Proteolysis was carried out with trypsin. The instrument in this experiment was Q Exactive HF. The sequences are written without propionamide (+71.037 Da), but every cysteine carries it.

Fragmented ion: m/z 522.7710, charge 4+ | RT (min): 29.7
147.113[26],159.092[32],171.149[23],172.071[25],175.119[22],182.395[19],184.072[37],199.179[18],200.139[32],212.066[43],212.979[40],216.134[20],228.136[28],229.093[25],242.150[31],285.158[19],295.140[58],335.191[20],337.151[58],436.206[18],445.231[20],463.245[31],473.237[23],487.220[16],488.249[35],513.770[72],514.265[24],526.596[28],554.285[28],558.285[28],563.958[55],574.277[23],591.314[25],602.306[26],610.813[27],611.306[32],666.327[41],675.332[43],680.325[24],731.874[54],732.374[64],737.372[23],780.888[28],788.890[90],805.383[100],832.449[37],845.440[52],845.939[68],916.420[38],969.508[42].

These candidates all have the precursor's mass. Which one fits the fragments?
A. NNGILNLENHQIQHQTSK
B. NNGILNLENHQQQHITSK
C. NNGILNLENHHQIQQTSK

Option C.

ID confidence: 99%
Identified fragments:
147.113 y1
335.191 y3
463.245 y4
591.314 y5
832.449 y7
969.508 y8
610.813 y10^2
675.332 y11^2
731.874 y12^2
488.249 y12^3
788.890 y13^2
845.440 y14^2
563.958 y14^3
229.093 b2
216.134 y2-H2O
159.092 y3-H2O^2
574.277 y5-NH3
602.306 y10-NH3^2
666.327 y11-H2O^2
212.066 b2-NH3
172.071 int. NG
200.139 int. LN-CO
228.136 int. LN
242.150 int. QI
285.158 int. NGI
732.374 y12^2+i
845.939 y14^2+i